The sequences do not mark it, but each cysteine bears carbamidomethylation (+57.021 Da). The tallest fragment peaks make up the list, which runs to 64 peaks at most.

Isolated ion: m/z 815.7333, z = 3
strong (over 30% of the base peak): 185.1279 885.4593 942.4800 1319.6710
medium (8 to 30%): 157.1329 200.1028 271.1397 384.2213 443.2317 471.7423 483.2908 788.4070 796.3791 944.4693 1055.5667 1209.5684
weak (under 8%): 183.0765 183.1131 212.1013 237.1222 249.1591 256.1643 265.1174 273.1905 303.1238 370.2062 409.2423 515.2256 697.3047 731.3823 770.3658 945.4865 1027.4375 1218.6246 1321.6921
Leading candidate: IAAQVDDGPCVTYIGPGGAGHYVK, near certain
Matched intensity: 85% | Measured neutral mass: 2444.178 Da | Order taken from the database: I1-A2, D6-G8, P9-C10, G18-H21, Y22-K24
Explained peaks: [(942.4800, "y10"), (885.4593, "y9"), (185.1279, "b2"), (1319.6710, "y13"), (1055.5667, "y11"), (157.1329, "a2"), (443.2317, "y9(2+)"), (471.7423, "y10(2+)"), (200.1028, "int. AQ"), (384.2213, "b4"), (271.1397, "int. AAQ"), (788.4070, "y8"), (483.2908, "b5"), (1209.5684, "b12-18"), (256.1643, "b3"), (1218.6246, "y12"), (770.3658, "b8"), (1027.4375, "b10"), (731.3823, "y7"), (409.2423, "y3"), (265.1174, "int. TY"), (370.2062, "int. AAQV"), (237.1222, "int. TY-28"), (212.1013, "int. GPG")]

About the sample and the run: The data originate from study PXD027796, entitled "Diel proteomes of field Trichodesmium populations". Sample conditions: organism: Trichodesmium; material: colonies of mixed morphology; setting: open ocean surface, subtropical Atlantic; extract: SDS protein extract, tryptic digest. Proteins were subjected to digestion with trypsin. Data were collected on Q Exactive HF.